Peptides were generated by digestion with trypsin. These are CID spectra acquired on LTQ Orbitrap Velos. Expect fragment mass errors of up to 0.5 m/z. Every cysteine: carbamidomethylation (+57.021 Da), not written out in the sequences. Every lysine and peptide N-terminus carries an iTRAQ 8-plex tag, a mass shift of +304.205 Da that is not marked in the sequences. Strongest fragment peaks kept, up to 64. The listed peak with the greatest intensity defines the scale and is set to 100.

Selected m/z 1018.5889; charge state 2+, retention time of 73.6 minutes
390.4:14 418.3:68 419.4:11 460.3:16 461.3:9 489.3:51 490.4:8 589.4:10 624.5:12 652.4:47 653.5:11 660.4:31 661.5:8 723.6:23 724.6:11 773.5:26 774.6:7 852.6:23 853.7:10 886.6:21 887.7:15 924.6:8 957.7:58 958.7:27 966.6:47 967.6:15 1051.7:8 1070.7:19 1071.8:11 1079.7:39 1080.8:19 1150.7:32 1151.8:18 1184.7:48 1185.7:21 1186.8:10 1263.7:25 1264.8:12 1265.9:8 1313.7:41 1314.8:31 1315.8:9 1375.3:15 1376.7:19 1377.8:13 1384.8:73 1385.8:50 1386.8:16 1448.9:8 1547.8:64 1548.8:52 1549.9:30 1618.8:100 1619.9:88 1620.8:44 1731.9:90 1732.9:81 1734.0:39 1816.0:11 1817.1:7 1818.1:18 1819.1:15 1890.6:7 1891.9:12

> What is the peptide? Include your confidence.
LAYAENIALLAETALR - 99%

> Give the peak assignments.
390.4 a1, 418.3 b1, 419.4 b1 iso1, 460.3 y4, 489.3 b2, 490.4 b2 iso1, 589.4 y5, 624.5 a3, 652.4 b3, 653.5 b3 iso1, 660.4 y6, 661.5 y6 iso1, 723.6 b4, 724.6 b4 iso1, 773.5 y7, 852.6 b5, 853.7 b5 iso1, 886.6 y8, 887.7 y8 iso1, 957.7 y9, 958.7 y9 iso1, 966.6 b6, 967.6 b6 iso1, 1051.7 a7, 1070.7 y10, 1071.8 y10 iso1, 1079.7 b7, 1080.8 b7 iso1, 1150.7 b8, 1151.8 b8 iso1, 1184.7 y11, 1185.7 y11 iso1, 1263.7 b9, 1264.8 b9 iso1, 1313.7 y12, 1314.8 y12 iso1, 1376.7 b10, 1377.8 b10 iso1, 1384.8 y13, 1385.8 y13 iso1, 1547.8 y14, 1548.8 y14 iso1, 1618.8 y15, 1619.9 y15 iso1

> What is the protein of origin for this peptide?
Phosphoinositide 3-kinase regulatory subunit 4 (Pik3r4, P0C0R5, Rattus norvegicus), residues 480 to 495.